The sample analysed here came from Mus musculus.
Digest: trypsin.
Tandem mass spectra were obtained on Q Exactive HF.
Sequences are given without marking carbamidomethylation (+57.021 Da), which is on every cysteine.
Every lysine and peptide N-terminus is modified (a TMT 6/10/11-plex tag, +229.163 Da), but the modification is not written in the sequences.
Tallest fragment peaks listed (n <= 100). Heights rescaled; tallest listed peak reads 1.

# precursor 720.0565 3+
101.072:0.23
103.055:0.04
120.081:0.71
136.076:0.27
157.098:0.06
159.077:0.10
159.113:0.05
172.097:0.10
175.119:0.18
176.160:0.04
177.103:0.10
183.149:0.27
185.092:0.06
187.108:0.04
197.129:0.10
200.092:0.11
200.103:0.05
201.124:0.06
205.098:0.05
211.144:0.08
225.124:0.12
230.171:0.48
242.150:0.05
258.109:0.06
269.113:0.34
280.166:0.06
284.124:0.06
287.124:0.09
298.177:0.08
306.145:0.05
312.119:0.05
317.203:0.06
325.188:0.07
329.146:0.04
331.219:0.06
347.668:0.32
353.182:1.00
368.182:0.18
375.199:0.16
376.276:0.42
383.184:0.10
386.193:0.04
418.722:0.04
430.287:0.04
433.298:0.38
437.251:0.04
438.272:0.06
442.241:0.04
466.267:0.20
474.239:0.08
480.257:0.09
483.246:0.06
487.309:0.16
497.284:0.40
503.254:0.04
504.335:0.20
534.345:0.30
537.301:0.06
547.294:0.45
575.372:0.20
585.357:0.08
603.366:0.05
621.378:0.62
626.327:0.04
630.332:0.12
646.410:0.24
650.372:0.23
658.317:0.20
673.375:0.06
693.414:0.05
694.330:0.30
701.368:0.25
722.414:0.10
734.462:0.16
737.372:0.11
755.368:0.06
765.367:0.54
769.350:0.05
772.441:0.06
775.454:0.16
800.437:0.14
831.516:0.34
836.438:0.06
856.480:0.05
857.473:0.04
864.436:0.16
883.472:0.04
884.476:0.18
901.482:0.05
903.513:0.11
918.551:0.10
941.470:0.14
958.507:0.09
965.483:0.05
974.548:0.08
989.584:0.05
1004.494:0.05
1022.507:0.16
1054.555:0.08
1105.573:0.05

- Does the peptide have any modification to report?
  Yes, the peptide is modified: oxidation on M4.

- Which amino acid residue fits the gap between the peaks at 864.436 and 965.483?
  Spacing 101.047 -> threonine (T), residue mass 101.048.

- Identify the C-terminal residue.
  That is lysine (K).

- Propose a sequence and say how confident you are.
  TTDM[+15.9949]AVTGFASPLSTGK [secure, 99%]

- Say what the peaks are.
  376.276 (y1); 433.298 (y2); 534.345 (y3); 621.378 (y4); 734.462 (y5); 831.516 (y6); 918.551 (y7); 989.584 (y8); 331.219 (b1); 547.294 (b3); 694.330 (b4); 765.367 (b5); 864.436 (b6); 965.483 (b7); 1022.507 (b8); 603.366 (y4-H2O); 630.332 (b4-CH4SO); 701.368 (b5-CH4SO); 800.437 (b6-CH4SO); 901.482 (b7-CH4SO); 958.507 (b8-CH4SO); 1004.494 (b8-H2O); 1105.573 (b9-CH4SO); 737.372 (a5); 836.438 (a6); 280.166 (internal SPL-H2O); 298.177 (internal SPL); 306.145 (internal TGF); 120.081 (F immonium); 230.171 (cleaved tag)